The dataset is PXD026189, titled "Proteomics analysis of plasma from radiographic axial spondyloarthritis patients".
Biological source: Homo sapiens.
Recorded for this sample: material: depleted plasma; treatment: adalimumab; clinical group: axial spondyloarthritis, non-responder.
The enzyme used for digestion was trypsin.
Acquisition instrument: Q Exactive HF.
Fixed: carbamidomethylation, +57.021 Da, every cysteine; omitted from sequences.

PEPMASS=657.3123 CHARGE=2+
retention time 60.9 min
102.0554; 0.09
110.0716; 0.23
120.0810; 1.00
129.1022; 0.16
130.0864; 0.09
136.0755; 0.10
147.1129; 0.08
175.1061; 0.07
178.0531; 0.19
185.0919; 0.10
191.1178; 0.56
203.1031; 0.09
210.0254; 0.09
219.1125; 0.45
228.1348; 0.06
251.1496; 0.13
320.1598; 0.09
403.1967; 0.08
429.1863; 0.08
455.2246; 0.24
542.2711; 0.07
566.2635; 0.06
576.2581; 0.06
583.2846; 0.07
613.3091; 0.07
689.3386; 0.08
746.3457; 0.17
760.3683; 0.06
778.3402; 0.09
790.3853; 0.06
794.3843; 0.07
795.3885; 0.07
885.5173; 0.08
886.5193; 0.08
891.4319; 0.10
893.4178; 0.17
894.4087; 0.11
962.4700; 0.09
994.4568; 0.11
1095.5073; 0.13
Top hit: FATTFYQHLAD
Probability correct: 99%
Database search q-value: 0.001
Taxon: Homo sapiens
Specificity: one end was not made by the enzyme
Order taken from the database: F1-A2, H8-D11
Peak assignments: 120.0810 (Imm-F) | 191.1178 (a2) | 219.1125 (b2) | 455.2246 (y4) | 110.0716 (Imm-H) | 746.3457 (y6) | 893.4178 (y7) | 1095.5073 (y9) | 251.1496 (int HL) | 994.4568 (y8) | 185.0919 (int TT-H2O) | 136.0755 (Imm-Y) | 320.1598 (b3) | 203.1031 (int TT) | 429.1863 (int YQH) | 403.1967 (b4-H2O) | 542.2711 (int YQHL) | 175.1061 (int TT-CO) | 583.2846 (y5) | 576.2581 (int FYQH)